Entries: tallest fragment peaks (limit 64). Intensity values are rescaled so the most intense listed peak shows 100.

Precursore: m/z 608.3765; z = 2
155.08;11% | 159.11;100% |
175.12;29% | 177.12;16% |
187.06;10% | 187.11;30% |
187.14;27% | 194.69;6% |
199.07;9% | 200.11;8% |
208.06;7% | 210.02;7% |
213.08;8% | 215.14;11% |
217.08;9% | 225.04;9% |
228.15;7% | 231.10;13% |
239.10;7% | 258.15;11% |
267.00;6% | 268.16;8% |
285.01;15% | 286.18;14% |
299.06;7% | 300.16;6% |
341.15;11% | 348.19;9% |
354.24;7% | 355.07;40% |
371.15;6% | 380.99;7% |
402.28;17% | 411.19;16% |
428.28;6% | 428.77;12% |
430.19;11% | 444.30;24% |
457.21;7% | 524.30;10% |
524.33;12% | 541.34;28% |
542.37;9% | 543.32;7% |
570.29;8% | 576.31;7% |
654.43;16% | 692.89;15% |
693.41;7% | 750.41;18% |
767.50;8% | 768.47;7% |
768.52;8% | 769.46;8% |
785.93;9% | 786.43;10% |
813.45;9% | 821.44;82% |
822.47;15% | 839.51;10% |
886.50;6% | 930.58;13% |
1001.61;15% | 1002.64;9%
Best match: TLAYLLPGLVR (99%)
PTMs: none | Chemical formula: C58H98N14O14 | Theoretical neutral mass: 1214.7387 Da | Matched intensity: 20% | Backbone bonds with an ion: 6 of 10 | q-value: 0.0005 | Protein: RNA helicase (CHLRE_12g540200v5, A0A2K3D6Z4) | Residues: 233-243 | Observed mass: 1214.738 Da | Order not fixed by the main ion series: T1-L2, P7-V10
Ions assigned: y(1) (175.12), a(2) (187.14), b(2) (215.14), b(3)-H2O (268.16), b(3) (286.18), y(5)-NH3 (524.33), y(5) (541.34), y(6) (654.43), y(7) (767.50), y(8) (930.58), y(9) (1001.61)

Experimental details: Sampled organism(s): Chlamydomonas reinhardtii. Proteins were proteolysed with trypsin. Measured on maXis.